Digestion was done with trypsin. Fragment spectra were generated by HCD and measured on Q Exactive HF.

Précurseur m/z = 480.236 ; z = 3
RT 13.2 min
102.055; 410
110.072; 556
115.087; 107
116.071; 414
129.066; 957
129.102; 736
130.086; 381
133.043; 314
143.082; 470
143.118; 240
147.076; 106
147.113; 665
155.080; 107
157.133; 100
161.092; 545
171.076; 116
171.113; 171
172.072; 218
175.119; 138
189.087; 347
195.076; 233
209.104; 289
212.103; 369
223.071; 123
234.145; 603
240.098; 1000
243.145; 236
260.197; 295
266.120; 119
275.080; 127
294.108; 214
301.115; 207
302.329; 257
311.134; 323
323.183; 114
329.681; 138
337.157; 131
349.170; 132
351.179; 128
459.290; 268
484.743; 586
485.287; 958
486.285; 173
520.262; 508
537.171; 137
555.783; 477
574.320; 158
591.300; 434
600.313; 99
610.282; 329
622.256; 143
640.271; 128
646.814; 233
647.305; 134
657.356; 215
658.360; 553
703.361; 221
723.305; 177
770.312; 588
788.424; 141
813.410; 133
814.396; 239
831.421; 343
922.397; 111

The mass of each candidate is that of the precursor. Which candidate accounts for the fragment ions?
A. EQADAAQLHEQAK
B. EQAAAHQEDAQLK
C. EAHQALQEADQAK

B

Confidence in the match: 99%
Matched peaks:
147.113	y1 +K
260.197	y2 +L
459.290	y4 +AQ
574.320	y5 +D
703.361	y6 +E
831.421	y7 +Q
484.743	y8++ +H
520.262	y9++ +A
555.783	y10++ +A
591.300	y11++ +A
129.102	y1-H2O
130.086	y1-NH3
813.410	y7-H2O
814.396	y7-NH3
646.814	y12-NH3++
240.098	b2-H2O
311.134	b3-H2O
102.055	a1
351.179	AAAH internal
110.072	immonium H